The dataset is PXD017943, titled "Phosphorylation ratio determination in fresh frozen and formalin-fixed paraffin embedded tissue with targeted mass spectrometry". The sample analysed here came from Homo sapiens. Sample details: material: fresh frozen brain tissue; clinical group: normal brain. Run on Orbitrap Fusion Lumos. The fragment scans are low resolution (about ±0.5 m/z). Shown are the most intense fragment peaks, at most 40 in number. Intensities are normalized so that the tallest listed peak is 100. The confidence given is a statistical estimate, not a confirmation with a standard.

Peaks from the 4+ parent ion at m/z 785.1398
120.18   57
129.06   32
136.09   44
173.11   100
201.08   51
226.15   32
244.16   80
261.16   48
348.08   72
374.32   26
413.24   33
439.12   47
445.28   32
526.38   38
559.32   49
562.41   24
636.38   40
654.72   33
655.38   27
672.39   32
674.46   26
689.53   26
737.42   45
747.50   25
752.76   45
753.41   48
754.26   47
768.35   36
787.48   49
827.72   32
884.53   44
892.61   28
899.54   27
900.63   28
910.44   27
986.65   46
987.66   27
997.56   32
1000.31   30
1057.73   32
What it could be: unknown